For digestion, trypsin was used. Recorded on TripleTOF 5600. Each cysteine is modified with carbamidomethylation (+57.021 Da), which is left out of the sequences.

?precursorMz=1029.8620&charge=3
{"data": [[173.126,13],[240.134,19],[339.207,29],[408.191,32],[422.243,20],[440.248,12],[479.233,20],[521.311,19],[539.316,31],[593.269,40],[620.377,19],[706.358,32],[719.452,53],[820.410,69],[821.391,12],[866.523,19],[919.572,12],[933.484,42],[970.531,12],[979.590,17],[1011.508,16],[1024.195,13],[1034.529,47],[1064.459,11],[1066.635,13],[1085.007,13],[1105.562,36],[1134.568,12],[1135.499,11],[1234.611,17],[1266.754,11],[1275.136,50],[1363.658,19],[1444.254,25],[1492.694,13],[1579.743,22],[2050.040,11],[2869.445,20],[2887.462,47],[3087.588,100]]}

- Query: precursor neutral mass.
  3086.564 Da, the result of (m/z minus 1.00728) times 3.

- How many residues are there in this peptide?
  The peptide is 30 residues long.

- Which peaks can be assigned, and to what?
  y3 408.19, y4 479.23, y5 593.27, y6 706.36, y7 820.41, y8 933.48, y9 1034.53, y10 1105.56, y11 1234.61, y12 1363.66, y13 1492.69, y14 1579.74, y20^2 1085.01, y24^2 1275.14, y28 2887.46, y28^2 1444.25, b5 440.25, b6 539.32, b10 919.57, b11 1066.64, b13 1266.75, y9-CH4SO 970.53, y28-H2O 2869.45, b5-H2O 422.24, b6-H2O 521.31, a2 173.13, precursor-NH3^3 1024.20, precursor 3087.59, int. PAA 240.13, int. VPAA 339.21

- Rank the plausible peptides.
  TVPAAVPAIVFLSGGQSEEEATLNLNAM[Oxidation]NK
ID confidence: 99%

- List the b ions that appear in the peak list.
  b5, b6, b10, b11 and b13.

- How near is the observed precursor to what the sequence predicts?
  The deviation from the calculated m/z of 1029.8604 is +1.5 ppm.

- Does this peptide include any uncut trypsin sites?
  No site was missed.